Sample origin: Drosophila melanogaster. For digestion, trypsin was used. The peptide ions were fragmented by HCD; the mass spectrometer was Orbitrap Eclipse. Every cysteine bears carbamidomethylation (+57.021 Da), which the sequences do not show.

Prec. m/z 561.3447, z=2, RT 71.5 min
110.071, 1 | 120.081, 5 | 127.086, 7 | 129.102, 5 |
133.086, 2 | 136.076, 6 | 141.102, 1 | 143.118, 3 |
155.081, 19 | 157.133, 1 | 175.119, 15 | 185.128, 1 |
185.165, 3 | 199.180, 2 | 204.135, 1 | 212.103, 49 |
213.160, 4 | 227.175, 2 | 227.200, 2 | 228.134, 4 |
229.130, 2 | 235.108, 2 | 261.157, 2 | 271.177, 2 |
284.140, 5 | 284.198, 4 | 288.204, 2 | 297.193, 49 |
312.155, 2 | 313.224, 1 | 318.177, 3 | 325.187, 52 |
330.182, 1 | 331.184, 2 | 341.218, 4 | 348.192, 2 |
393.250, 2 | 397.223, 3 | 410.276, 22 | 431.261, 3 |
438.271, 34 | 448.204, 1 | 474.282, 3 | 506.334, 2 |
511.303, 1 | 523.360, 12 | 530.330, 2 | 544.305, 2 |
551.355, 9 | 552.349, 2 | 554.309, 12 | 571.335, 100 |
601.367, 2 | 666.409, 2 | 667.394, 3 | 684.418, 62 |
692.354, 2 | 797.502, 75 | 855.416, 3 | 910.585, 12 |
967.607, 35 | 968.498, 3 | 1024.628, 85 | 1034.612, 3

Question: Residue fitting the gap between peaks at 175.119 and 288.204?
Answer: The gap equals 113.085 and corresponds to leucine or isoleucine (L/I), which has a residue mass of 113.084.

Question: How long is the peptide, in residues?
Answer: A total of 10 residues.

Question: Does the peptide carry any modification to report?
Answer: No, there is none to report.

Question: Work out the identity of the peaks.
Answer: 175.12 y(1) +R, 288.20 y(2) +L, 474.28 y(3) +W, 571.34 y(4) +P, 684.42 y(5) +L, 797.50 y(6) +L, 910.59 y(7) +L, 967.61 y(8) +G, 1024.63 y(9) +G, 155.08 b(2) +PG, 212.10 b(3) +G, 325.19 b(4) +L, 438.27 b(5) +L, 551.36 b(6) +L, 271.18 y(2)-NH3, 554.31 y(4)-NH3, 667.39 y(5)-NH3, 127.09 a(2), 297.19 a(4), 410.28 a(5), 523.36 a(6), 199.18 LL-CO internal, 227.18 LL internal, 228.13 GGL internal, 284.14 PW internal, 284.20 GLL internal, 341.22 GGLL internal, 397.22 LPW internal

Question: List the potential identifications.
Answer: PGGLLLPWLR (very strong)